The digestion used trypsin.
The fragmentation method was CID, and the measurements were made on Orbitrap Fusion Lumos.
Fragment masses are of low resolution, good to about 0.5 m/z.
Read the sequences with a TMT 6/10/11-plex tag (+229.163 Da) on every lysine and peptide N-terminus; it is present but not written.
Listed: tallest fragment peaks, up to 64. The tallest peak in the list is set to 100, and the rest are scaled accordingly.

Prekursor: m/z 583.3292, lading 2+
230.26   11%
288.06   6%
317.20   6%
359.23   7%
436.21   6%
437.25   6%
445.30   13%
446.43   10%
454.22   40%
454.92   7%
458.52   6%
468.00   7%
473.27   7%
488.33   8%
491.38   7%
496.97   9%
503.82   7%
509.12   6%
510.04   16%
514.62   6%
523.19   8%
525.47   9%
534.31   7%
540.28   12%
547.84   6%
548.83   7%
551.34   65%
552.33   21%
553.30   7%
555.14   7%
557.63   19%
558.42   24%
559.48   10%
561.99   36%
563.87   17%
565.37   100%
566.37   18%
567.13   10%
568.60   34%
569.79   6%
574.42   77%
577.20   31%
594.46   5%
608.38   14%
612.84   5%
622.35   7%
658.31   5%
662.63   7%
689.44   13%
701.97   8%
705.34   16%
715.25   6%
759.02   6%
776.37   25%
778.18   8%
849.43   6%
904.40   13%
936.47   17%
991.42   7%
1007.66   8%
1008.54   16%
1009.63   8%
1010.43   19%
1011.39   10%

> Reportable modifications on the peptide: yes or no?
No, there is none to report.

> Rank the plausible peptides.
SQLFAQSR - 99%

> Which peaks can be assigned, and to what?
mz,ion
574.42,prec-H2O++
776.37,b5+
558.42,b3+
705.34,b4+
608.38,y5+
445.30,b2+
904.40,b6+
540.28,b3-H2O+
559.48,b3+ 13C
991.42,b7+
317.20,b1+
849.43,y7+

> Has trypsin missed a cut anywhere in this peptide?
None were missed.

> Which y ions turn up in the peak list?
y5 and y7.

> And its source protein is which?
Acyl-CoA dehydrogenase family member 11 (Acad11, Q80XL6), residues 369 to 376.

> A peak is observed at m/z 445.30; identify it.
m/z 445.30 corresponds to b2+, i.e. the first 2 residues (SQ), charge 1+.